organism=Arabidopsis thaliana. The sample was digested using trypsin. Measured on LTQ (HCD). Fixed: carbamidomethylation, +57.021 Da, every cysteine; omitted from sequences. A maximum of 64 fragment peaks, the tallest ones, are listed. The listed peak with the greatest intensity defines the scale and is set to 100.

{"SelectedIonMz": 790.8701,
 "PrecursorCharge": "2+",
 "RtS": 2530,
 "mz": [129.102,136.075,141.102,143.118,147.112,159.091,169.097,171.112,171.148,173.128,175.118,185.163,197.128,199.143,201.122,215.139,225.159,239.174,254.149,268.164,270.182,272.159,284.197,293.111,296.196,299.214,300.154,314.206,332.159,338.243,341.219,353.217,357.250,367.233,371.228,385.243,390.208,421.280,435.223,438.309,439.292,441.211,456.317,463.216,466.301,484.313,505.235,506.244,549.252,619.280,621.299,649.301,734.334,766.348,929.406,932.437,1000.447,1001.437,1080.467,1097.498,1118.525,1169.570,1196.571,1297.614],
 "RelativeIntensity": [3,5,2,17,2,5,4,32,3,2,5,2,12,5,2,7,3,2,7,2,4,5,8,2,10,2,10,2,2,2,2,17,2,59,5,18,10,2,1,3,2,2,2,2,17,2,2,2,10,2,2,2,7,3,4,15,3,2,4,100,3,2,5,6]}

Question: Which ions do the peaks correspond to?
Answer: y1-H2O = 129.102 | imm Y = 136.075 | a2 = 143.118 | y1 = 147.112 | imm W = 159.091 | b2 = 171.112 | a3 = 272.159 | b3 = 300.154 | a4 = 435.223 | b4 = 463.216 | y4 = 506.244 | y5-H2O = 619.280 | a5 = 621.299 | b5 = 649.301 | y6 = 734.334 | y8 = 932.437 | y9 = 1118.525

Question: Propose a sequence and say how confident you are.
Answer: {"GLEYWPTPMEETK": "firm, 99%"}

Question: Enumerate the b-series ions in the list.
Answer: b2, b3, b4 and b5.

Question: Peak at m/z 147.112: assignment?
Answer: m/z 147.112 is y1: the last residue (K), charge 1+.

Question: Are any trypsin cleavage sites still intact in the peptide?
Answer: No, none.